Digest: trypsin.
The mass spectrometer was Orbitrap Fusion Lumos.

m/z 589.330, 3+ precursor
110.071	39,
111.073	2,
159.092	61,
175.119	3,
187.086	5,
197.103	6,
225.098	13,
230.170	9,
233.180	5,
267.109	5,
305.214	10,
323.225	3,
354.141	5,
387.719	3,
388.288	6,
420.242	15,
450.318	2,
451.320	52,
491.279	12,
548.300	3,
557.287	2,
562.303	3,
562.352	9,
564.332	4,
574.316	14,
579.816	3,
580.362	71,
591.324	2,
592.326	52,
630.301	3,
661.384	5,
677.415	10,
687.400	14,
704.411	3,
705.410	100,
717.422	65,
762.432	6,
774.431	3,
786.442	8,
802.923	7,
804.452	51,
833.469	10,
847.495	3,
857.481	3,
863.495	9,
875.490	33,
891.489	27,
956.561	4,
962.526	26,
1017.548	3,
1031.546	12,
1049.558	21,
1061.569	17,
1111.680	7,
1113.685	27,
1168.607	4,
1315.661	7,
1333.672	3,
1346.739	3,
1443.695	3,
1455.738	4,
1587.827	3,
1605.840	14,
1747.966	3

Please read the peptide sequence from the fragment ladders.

Precursor neutral mass is 1764.968 Da (m/z 589.330, charge state 3+).

The y series is read from the C-terminus and starts from water plus a proton (19.018):
y1 451.320: +432.302 = K(+304.21)
y2 580.362: +129.042 = E
y3 717.422: +137.060 = H
y4 804.452: +87.030 = S
y5 875.490: +71.038 = A
y6 1061.569: +186.079 = W
y? 1346.739: +285.170 = a gap of unknown composition
Subtract the last y ion from the whole peptide (MH+): 419.24 = D with the terminal +304.21

The b series is read from the N-terminus and starts from a proton (1.007):
b1 420.242: +419.235 = D with the terminal +304.21
b2 491.279: +71.037 = A
b3 592.326: +101.047 = T
b4 705.410: +113.084 = L/I
b5 891.489: +186.079 = W
b6 962.526: +71.037 = A
b7 1049.558: +87.032 = S
b9 1315.661: +266.103 = perhaps E + H (order unknown)
From the end of the b ladder to the whole peptide (MH+, less water): 432.30 = K(+304.21)

The matched peptide reads [+304.2071]-DATLWASHEK[+304.2071] and has a calculated mass of 1764.966 Da. These steps cannot tell L from I.

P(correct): 0.99
Explained peaks: imm. H = 110.07 | imm. H 13C = 111.07 | imm. W = 159.09 | internal-SH-CO = 197.10 | internal-SH = 225.10 | internal-HE = 267.11 | tag ion = 305.21 | internal-SHE = 354.14 | b1 = 420.24 | y1 = 451.32 | b2 = 491.28 | y2-H2O = 562.35 | a3 = 564.33 | b3-H2O = 574.32 | y2 = 580.36 | b3 = 592.33 | a4 = 677.42 | b4-H2O = 687.40 | b4 = 705.41 | y3 = 717.42 | y4-H2O = 786.44 | y4 = 804.45 | y5-H2O = 857.48 | a5 = 863.50 | y5 = 875.49 | b5 = 891.49 | b6 = 962.53 | b7-H2O = 1031.55 | b7 = 1049.56 | y6 = 1061.57 | b8-H2O = 1168.61 | b9 = 1315.66 | y9 = 1346.74